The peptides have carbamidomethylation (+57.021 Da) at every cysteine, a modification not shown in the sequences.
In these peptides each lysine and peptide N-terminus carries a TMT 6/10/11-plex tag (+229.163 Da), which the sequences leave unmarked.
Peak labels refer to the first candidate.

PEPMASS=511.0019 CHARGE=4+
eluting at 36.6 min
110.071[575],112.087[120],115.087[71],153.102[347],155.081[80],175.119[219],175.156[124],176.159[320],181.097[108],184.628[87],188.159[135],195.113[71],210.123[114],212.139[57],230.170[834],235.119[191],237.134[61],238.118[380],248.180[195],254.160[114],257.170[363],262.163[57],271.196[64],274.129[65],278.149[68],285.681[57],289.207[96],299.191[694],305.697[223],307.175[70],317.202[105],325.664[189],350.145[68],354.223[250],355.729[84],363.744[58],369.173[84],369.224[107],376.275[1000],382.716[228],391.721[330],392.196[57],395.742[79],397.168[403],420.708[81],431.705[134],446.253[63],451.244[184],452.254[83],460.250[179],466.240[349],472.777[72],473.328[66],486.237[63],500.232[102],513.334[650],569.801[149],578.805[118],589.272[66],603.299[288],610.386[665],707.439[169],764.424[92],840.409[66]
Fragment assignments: 110.071 (immonium H), 112.087 (immonium R-NH3), 155.081 (internal-PG), 195.113 (internal-PP), 230.170 (whole tag), 235.119 (internal-HP), 254.160 (internal-PR), 257.170 (y(2)²⁺), 305.697 (y(3)²⁺), 325.664 (b(3)²⁺), 350.145 (internal-PDH), 354.223 (y(4)²⁺), 369.173 (a(1)), 376.275 (y(1)), 382.716 (b(5)-H3PO4²⁺), 395.742 (y(5)-H3PO4²⁺), 397.168 (b(1)), 431.705 (b(5)²⁺), 451.244 (b(6)-H3PO4²⁺), 466.240 (internal-PRPD), 472.777 (y(7)-H3PO4²⁺), 500.232 (b(6)²⁺), 513.334 (y(2)), 603.299 (internal-PRPDH), 610.386 (y(3)), 707.439 (y(4)), 764.424 (b(5)-H3PO4)
Candidates, best first: {"S[Phospho]PRPDHPGT[Phospho]PPHK": "99%"}
Calculated monoisotopic mass: 2039.9749 Da; Precursor error: +1.7 ppm; Intensity explained: 60%; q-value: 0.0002; Protein match: Wee1-like protein kinase (WEE1, P30291); Location: 165-177; Residues the ladder does not order: P2-R3, P4-D5, P7-T9

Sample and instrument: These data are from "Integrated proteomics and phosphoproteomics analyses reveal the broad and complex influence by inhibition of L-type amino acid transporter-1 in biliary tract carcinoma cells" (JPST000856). Species: Homo sapiens. Sample conditions: strain: KKU-100; material: biliary tract cancer cells; extract: IMAC phosphopeptide enrichment. Protein cleavage by trypsin. Run on Q Exactive.